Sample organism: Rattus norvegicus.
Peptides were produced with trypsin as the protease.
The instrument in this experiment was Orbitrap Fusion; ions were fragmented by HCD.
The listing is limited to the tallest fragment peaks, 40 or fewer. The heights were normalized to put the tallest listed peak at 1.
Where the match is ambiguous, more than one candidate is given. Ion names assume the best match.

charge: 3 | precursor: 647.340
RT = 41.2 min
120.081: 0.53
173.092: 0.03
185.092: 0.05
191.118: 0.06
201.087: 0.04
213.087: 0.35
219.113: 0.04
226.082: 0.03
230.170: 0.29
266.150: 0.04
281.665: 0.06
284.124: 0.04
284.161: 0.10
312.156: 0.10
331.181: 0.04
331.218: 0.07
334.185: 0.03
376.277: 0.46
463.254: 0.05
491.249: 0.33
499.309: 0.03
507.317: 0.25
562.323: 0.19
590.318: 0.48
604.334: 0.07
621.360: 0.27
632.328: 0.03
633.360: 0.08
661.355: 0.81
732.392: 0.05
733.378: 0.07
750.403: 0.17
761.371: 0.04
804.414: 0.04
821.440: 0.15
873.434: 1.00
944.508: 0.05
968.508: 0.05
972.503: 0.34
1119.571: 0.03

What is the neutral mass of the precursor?
That works out to 1938.998 Da: (m/z − 1.00728) × 3.

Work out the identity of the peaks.
y1 +K[TMT6plex] at 376.277, y2 +M at 507.317, y3 +N at 621.360, y4 +E at 750.403, y5 +A at 821.440, y6 +F at 968.508, b1 +[TMT6plex]-T at 331.218, b2 +C[Carbamidomethyl] at 491.249, b3 +V at 590.318, b4 +A at 661.355, b6 +PD at 873.434, b7 +V at 972.503, b8 +F at 1119.571, y3-17 at 604.334, y4-18 at 732.392, y4-17 at 733.378, y5-17 at 804.414, a2 at 463.254, a3 at 562.323, a4 at 633.360, a7 at 944.508, int(AE-28) at 173.092, int(PD-28) at 185.092, int(FA-28) at 191.118, int(AE) at 201.087, int(PD) at 213.087, int(FA) at 219.113, int(APD) at 284.124, int(PDV) at 312.156, Imm-F at 120.081, tag ion at 230.170

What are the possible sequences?
[TMT6plex]-TC[Carbamidomethyl]VAPDVFAENMK[TMT6plex] (high)

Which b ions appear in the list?
b1, b2, b3, b4, b6, b7 and b8.